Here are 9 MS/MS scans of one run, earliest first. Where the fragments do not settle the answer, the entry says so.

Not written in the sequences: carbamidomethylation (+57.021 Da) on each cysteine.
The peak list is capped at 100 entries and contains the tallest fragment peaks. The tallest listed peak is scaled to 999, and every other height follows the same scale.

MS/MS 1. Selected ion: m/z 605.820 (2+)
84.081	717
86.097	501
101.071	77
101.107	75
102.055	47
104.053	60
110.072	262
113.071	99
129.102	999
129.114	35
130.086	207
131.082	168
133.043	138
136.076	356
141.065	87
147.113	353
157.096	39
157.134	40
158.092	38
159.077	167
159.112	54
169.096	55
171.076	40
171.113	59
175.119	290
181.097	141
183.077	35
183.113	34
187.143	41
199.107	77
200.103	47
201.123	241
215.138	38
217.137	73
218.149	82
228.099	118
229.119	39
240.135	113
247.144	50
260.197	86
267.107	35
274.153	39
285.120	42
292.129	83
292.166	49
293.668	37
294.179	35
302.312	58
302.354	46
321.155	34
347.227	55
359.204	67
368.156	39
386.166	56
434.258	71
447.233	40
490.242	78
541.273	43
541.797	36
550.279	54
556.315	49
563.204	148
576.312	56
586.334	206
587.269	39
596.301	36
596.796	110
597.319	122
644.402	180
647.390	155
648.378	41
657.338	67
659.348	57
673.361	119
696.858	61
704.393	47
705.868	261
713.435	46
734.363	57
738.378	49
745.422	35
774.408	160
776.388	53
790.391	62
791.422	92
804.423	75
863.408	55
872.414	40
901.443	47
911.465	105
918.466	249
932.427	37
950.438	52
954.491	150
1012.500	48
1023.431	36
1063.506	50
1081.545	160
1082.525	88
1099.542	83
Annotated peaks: nothing assigned
Putative peptide: not identified

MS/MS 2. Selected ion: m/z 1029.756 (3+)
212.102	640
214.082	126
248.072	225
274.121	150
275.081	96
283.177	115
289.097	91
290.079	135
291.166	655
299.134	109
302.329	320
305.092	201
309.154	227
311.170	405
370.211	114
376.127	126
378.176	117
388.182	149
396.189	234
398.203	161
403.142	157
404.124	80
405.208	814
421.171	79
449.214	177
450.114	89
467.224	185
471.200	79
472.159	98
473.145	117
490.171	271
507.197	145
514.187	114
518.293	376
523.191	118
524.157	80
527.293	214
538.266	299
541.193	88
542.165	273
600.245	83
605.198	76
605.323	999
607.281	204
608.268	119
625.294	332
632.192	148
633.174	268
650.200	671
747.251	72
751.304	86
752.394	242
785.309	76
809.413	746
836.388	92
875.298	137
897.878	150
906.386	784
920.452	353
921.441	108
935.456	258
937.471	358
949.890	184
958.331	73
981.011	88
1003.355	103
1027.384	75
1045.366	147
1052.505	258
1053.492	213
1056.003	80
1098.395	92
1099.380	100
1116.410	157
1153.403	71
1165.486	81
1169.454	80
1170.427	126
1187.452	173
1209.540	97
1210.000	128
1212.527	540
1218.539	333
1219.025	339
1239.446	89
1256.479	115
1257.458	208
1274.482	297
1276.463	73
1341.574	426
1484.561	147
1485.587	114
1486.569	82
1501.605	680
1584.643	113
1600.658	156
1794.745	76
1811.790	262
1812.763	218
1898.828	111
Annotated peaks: nothing assigned
Putative peptide: unidentified

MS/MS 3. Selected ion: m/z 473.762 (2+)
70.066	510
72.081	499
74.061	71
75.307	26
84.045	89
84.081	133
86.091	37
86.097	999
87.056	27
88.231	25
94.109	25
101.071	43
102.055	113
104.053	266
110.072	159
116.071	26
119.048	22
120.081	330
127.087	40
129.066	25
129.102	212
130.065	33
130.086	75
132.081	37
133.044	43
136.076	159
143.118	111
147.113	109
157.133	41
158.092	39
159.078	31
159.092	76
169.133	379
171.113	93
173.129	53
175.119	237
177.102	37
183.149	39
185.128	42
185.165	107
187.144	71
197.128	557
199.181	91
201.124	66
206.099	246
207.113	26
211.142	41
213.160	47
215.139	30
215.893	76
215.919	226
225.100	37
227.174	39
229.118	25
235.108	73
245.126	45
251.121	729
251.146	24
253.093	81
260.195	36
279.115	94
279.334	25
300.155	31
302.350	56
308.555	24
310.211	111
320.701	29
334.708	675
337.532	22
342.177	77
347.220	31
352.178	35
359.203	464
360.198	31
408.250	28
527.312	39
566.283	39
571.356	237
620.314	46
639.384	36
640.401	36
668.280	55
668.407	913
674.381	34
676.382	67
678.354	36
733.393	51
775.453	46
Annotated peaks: 175.12 y1 +R, 359.20 y3 +PS, 571.36 y5 +VI, 668.41 y6 +P, 334.71 y6++, 279.12 b2 +MF, 158.09 y1-NH3, 245.13 y2-NH3, 342.18 y3-NH3, 251.12 a2, 169.13 internal PV-CO, 183.15 internal IP-CO, 185.17 internal VI-CO, 197.13 internal PV, 211.14 internal IP, 213.16 internal VI, 310.21 internal PVI, 70.07 imm(P), 72.08 imm(V), 86.10 imm(L/I), 104.05 imm(M), 120.08 imm(F)
Putative peptide: MFPVIPSR
Assignment confidence: moderate, 75%

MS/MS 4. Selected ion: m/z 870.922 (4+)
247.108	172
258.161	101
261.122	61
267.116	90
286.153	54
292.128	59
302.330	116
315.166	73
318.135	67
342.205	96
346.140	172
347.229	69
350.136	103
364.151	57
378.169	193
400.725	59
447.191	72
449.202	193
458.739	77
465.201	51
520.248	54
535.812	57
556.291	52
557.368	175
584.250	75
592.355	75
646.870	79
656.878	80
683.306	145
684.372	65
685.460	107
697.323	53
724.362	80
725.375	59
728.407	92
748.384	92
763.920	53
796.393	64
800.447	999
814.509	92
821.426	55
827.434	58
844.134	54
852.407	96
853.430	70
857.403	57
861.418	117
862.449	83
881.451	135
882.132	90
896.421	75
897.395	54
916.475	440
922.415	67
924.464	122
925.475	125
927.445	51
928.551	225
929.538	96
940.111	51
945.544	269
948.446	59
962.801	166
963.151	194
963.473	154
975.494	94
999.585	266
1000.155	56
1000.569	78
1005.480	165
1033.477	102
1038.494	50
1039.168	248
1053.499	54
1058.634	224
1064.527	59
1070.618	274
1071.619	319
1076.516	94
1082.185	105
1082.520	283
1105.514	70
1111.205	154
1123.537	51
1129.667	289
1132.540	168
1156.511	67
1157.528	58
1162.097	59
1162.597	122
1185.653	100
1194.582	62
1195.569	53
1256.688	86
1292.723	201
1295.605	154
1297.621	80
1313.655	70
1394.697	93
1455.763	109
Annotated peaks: nothing assigned
Putative peptide: unidentified
Some peaks fit a peptide that may have been co-isolated: VDYAYALMEKPISIK, charge 2, m/z 870.97; its peaks: 347.23 y3, 378.17 b3, 449.20 b4, 557.37 y5, 683.31 b6, 685.46 y6, 796.39 b7, 814.51 y7, 945.54 y8, 1058.63 y9, 1129.67 y10, 1292.72 y11, 1394.70 b12

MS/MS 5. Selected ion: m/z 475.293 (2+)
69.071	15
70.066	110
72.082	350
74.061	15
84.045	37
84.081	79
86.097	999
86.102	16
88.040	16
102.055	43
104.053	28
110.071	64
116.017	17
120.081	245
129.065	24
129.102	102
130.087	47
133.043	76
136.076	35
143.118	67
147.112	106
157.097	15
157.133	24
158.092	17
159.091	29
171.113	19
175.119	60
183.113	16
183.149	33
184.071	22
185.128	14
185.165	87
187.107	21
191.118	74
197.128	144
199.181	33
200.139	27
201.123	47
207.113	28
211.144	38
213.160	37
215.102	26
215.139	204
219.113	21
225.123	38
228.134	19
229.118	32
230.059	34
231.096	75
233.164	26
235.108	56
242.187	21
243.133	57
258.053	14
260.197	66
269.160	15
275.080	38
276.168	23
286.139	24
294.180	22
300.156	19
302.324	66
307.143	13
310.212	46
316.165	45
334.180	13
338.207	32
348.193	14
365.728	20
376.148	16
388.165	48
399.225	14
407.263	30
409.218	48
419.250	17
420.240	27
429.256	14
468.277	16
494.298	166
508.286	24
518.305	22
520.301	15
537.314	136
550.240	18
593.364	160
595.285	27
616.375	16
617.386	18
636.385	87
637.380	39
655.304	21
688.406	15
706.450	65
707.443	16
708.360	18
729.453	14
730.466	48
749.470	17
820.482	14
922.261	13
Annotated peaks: 147.11 y1 +K, 260.20 y2 +L, 407.26 y3 +F, 494.30 y4 +S, 593.36 y5 +V, 706.45 y6 +I, 243.13 b2 +EL, 129.10 y1-H2O, 130.09 y1-NH3, 242.19 y2-H2O, 225.12 b2-H2O, 338.21 b3-H2O, 102.06 a1, 215.14 a2, 185.17 internal IV-CO, 187.11 internal VS, 207.11 internal SF-CO, 213.16 internal IV, 235.11 internal SF, 348.19 internal SFL, 72.08 imm(V), 84.05 imm(E-H2O), 84.08 imm(K-NH3), 86.10 imm(L/I), 120.08 imm(F)
Putative peptide: ELIVSFLK isolated at M+1
Assignment confidence: strong, 90%
Residues whose order the peaks leave open: E1-L2

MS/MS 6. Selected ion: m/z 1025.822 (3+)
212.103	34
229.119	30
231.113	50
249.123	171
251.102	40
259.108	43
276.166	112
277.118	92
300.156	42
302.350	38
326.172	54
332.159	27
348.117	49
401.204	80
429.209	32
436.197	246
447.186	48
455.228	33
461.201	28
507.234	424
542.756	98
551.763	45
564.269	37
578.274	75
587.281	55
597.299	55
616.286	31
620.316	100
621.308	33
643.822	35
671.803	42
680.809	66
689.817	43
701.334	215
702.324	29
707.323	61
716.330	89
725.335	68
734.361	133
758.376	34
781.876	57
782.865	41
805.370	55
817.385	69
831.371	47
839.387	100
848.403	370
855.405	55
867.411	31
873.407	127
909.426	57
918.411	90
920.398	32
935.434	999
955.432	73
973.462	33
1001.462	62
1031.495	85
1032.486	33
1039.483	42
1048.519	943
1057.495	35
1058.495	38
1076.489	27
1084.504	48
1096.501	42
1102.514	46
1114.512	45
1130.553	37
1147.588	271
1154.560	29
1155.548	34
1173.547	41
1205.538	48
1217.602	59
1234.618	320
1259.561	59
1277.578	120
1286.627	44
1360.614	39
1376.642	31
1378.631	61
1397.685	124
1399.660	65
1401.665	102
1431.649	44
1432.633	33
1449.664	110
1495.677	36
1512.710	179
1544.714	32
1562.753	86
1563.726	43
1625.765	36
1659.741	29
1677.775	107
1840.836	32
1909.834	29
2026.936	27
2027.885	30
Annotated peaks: nothing assigned
Putative peptide: no reliable match

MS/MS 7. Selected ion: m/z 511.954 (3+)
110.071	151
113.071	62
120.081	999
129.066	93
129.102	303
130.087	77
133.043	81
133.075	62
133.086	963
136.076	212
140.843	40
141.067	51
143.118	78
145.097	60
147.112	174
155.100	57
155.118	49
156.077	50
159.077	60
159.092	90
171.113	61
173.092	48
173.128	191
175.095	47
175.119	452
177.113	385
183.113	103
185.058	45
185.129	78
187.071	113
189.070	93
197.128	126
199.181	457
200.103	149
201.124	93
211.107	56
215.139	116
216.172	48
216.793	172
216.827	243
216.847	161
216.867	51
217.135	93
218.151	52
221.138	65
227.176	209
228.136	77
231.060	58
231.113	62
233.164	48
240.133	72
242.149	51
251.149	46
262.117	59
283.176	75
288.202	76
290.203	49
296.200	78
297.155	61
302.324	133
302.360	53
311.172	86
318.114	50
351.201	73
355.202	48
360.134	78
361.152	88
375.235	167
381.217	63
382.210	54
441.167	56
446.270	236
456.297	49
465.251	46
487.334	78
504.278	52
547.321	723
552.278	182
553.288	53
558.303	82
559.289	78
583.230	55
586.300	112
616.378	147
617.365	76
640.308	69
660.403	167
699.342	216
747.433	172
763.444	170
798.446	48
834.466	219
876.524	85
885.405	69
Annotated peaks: 175.12 y1 +R, 288.20 y2 +L, 375.24 y3 +S, 446.27 y4 +A, 547.32 y5 +T, 660.40 y6 +I, 747.43 y7 +S, 834.47 y8 +S, 227.18 b2 +LI, 586.30 b5 +AQC, 199.18 a2, 558.30 a5, 360.13 internal AQC, 361.15 internal CIS, 133.04 imm(C(cam))
Putative peptide: LIAQCISSITASLR isolated at M+1
Assignment confidence: strong, 90%
Residues whose order the peaks leave open: A3-C5

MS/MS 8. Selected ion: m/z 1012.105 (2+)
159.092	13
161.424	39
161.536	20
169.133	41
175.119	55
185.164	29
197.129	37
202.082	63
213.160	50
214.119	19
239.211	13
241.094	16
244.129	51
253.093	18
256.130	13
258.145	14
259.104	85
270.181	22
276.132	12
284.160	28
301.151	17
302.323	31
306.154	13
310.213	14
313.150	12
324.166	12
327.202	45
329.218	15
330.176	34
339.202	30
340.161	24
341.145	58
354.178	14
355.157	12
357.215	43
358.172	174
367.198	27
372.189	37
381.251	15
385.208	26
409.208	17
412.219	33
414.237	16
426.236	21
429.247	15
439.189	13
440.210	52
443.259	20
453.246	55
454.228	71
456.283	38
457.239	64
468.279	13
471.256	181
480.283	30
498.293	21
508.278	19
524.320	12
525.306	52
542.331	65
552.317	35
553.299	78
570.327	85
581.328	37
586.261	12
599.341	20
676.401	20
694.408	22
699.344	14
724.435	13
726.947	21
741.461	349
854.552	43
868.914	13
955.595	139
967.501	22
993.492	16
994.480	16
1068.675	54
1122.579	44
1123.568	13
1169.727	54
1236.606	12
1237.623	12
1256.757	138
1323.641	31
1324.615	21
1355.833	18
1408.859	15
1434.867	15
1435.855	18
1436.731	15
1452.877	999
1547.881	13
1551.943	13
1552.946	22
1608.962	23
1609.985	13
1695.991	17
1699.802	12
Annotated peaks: nothing assigned
Putative peptide: unassigned

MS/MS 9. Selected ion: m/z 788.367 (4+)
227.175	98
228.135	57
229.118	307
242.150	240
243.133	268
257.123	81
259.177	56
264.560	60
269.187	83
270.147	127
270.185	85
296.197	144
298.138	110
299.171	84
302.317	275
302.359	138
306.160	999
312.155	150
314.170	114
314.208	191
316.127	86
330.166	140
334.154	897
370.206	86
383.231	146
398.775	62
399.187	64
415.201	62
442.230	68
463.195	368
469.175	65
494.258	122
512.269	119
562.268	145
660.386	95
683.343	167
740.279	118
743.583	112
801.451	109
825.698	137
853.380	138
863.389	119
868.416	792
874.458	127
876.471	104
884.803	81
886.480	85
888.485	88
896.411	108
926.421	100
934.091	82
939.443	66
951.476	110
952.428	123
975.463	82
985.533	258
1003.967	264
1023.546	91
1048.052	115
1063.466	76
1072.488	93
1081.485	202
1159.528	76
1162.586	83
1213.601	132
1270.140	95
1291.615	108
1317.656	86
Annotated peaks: nothing assigned
Putative peptide: no confident match

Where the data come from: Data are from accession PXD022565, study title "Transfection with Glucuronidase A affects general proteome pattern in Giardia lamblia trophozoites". The sample is from Giardia duodenalis assemblage B. Sample conditions: strain: WBC6; material: trophozoites; genotype: wild type (untransfected); medium: modified TYI-S-33. Cleaved with trypsin. Spectra from Q Exactive HF, fragmentation method HCD.